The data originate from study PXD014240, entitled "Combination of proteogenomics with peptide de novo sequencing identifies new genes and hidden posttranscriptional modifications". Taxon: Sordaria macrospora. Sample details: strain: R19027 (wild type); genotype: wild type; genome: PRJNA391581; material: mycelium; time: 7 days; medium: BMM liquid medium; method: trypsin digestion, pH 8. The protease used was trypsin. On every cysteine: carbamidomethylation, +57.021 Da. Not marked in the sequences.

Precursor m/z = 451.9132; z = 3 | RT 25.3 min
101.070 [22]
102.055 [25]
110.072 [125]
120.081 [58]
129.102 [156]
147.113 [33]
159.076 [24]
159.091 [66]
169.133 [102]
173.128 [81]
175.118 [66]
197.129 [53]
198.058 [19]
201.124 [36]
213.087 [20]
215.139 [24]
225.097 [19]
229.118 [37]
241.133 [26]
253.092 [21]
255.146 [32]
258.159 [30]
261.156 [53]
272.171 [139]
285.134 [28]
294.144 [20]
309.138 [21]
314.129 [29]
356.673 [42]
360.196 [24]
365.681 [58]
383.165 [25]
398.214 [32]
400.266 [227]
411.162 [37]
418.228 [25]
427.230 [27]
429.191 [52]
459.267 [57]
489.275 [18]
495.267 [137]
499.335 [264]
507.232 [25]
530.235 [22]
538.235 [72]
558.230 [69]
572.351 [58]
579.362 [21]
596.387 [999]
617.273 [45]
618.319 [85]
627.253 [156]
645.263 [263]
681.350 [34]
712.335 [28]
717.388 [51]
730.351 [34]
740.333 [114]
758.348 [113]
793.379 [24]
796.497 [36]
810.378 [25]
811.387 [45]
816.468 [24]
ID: TGDHFSIPVKPR
Posterior probability: 0.99
Mods: none | Molecular formula: C61H96N18O17 | Bond coverage: 10 of 11 | Source protein: D-arabinitol 2-dehydrogenase (SMACR_06320, A0A8S8ZYX7) | Location: 70-81 | Taxon: Sordaria macrospora | Specificity: one end was not made by the enzyme
Fragment matches: 110.072 [Imm-H]; 120.081 [Imm-F]; 159.076 [b2]; 169.133 [internal PV-CO]; 173.128 [internal SI-CO]; 175.118 [y1]; 197.129 [internal PV]; 201.124 [internal SI]; 225.097 [internal DH-CO]; 253.092 [internal DH]; 255.146 [y2-NH3]; 272.171 [y2]; 285.134 [internal HF]; 314.129 [b6-H2O^2]; 383.165 [a4]; 400.266 [y3]; 411.162 [b4]; 418.228 [y11^3]; 499.335 [y4]; 530.235 [a5]; 558.230 [b5]; 579.362 [y5-NH3]; 596.387 [y5]; 627.253 [b6-H2O]; 645.263 [b6]; 730.351 [a7]; 740.333 [b7-H2O]; 758.348 [b7]; 796.497 [y7]